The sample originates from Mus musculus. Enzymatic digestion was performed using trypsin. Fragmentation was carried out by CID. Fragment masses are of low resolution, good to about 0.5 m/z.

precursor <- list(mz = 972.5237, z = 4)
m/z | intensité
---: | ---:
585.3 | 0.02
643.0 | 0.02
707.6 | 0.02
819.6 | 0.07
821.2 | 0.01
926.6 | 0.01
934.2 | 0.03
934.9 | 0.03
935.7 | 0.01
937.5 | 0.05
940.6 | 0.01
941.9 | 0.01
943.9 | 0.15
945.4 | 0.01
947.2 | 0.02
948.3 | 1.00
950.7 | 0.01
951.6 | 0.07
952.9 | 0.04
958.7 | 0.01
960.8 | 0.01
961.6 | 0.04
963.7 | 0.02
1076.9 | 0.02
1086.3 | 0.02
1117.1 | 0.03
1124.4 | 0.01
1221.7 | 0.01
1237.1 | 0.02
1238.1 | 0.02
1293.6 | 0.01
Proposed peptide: [TMT6plex]-RRPTPATLVLTSDQSS[Phospho]PEIDEDRIPNSLLK[TMT6plex], 70% / [TMT6plex]-RRPTPATLVLTSDQS[Phospho]SPEIDEDRIPNSLLK[TMT6plex], 10%
The peaks do not settle the modification site.
Precursor neutral mass: 3886.066 Da
What each peak is for the first candidate: 707.6 = y10(2+), 934.9 = y14(2+), 948.3 = prec-98(4+), 961.6 = b16-98(2+)